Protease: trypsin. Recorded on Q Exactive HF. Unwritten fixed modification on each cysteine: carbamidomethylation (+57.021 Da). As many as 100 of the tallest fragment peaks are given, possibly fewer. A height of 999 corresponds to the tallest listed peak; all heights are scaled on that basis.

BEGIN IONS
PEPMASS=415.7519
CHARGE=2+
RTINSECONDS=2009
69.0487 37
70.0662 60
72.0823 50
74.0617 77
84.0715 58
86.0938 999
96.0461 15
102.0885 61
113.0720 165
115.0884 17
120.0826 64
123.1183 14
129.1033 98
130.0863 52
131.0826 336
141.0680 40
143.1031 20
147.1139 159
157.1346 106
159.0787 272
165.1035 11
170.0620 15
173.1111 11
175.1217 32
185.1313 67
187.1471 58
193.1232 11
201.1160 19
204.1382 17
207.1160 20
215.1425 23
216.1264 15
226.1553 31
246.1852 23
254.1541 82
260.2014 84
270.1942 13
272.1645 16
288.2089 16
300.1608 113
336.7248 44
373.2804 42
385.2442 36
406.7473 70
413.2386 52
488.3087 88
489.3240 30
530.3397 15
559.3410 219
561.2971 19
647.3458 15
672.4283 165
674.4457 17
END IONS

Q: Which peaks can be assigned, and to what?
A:
m/z 147.1139: y1
m/z 260.2014: y2
m/z 373.2804: y3
m/z 488.3087: y4
m/z 559.3410: y5
m/z 672.4283: y6
m/z 336.7248: y6²⁺
m/z 159.0787: b2
m/z 272.1645: b3
m/z 129.1033: y1-H2O
m/z 130.0863: y1-NH3
m/z 141.0680: b2-H2O
m/z 254.1541: b3-H2O
m/z 131.0826: a2
m/z 406.7473: prec-H2O²⁺
m/z 157.1346: int. LA-CO
m/z 185.1313: int. LA
m/z 187.1471: int. TL-CO
m/z 215.1425: int. TL
m/z 74.0617: imm. T
m/z 86.0938: imm. L/I

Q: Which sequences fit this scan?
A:
1) GTLADILK, 0.99